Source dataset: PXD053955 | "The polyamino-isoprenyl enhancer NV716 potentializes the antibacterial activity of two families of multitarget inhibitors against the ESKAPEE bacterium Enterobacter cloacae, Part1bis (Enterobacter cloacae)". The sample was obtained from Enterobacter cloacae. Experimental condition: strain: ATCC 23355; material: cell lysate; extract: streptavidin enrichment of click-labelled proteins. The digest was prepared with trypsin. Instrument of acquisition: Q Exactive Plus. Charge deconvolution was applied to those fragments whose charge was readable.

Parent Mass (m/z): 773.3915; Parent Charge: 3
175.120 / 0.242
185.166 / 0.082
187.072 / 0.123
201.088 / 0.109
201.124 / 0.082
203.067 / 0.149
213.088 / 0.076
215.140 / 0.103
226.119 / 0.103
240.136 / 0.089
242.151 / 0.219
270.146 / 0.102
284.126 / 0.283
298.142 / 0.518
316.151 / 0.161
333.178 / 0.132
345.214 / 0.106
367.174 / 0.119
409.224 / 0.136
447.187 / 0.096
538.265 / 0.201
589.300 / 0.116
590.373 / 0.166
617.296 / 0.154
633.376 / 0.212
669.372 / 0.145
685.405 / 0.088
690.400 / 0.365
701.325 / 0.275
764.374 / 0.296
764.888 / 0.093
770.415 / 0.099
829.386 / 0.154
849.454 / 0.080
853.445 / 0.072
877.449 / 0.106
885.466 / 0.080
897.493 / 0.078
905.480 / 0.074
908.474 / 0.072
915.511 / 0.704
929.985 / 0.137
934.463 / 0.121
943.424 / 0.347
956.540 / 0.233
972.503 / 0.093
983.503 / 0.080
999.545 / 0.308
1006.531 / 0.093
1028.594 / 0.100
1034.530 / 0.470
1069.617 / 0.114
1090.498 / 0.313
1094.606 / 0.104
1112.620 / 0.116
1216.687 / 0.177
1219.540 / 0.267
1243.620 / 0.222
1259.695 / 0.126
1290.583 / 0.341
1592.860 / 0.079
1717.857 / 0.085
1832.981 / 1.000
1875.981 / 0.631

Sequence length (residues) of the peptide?
20 residues in total.

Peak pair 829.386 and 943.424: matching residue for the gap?
For a gap of 114.038, the match is asparagine (N), with residue mass 114.043.

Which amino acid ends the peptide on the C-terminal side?
Arginine, written R.

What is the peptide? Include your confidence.
1. TQHPLLPGAIAEFNQYEFSR, very high

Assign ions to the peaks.
y1 175.120
b2-NH3 213.088
internal PGA 226.119
internal GAI 242.151
b3 367.174
y3 409.224
y4 538.265
b6 690.400
y5 701.325
b7-NH3 770.415
y6 829.386
b9-H2O 897.493
b9 915.511
y7 943.424
b10 1028.594
y8 1090.498
y9 1219.540
y10 1290.583

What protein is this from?
Guanosine-inosine kinase (gsk, A0A3R8ZFK2), residues 304 to 323 (shared; other genes: 1).

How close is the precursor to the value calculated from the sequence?
Error in ppm: +1.5 (calculated m/z 773.3903).

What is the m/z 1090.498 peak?
m/z 1090.498 corresponds to y8, i.e. the last 8 residues (FNQYEFSR), charge 1+.